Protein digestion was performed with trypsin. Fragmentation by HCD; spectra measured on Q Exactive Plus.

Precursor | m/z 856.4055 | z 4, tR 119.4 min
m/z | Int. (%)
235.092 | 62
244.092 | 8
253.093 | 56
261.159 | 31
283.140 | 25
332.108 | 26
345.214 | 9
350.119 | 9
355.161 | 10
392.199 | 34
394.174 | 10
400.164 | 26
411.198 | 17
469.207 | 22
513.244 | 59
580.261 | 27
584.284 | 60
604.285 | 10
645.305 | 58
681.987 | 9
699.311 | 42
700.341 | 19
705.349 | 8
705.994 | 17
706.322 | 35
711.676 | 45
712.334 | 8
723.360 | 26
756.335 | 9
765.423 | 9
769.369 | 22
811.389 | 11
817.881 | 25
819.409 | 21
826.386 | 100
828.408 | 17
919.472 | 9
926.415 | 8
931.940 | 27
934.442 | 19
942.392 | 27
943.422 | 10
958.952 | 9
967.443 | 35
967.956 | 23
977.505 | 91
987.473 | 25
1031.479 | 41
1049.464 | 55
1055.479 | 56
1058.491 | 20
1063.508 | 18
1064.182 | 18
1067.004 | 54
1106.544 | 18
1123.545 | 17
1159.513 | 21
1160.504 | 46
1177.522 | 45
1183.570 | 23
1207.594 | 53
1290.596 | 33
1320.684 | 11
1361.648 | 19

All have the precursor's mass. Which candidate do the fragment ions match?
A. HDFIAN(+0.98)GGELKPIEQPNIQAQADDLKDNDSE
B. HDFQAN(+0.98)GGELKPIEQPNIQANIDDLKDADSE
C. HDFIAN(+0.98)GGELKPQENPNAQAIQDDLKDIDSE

Option C: HDFIAN(+0.98)GGELKPQENPNAQAIQDDLKDIDSE. The counts of b and y ions that match are 12 for A, 7 for B and 29 for C.

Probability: 99%
Peak annotations:
235.092 → y(2) +SE
350.119 → y(3) +D
706.322 → y(6) +KDI
819.409 → y(7) +L
934.442 → y(8) +D
1049.464 → y(9) +D
1177.522 → y(10) +Q
1290.596 → y(11) +I
1361.648 → y(12) +A
253.093 → b(2) +HD
400.164 → b(3) +F
513.244 → b(4) +I
584.284 → b(5) +A
699.311 → b(6) +N(+0.98)
756.335 → b(7) +G
942.392 → b(9) +GE
1055.479 → b(10) +L
1183.570 → b(11) +K
769.369 → b(14)++ +PQE
826.386 → b(15)++ +N
931.940 → b(17)++ +PN
967.443 → b(18)++ +A
645.305 → b(18)+++
1031.479 → b(19)++ +Q
1067.004 → b(20)++ +A
711.676 → b(20)+++
1123.545 → b(21)++ +I
987.473 → b(27)+++
1063.508 → b(29)+++ +ID
332.108 → y(3)-H2O
1159.513 → y(10)-H2O
1160.504 → y(10)-NH3
580.261 → y(10)-H2O++
817.881 → b(15)-NH3++
958.952 → b(18)-NH3++
1058.491 → b(20)-NH3++
244.092 → int EN
261.159 → int FI
283.140 → int PNA
355.161 → int PQE
411.198 → int PNAQ
469.207 → int PQEN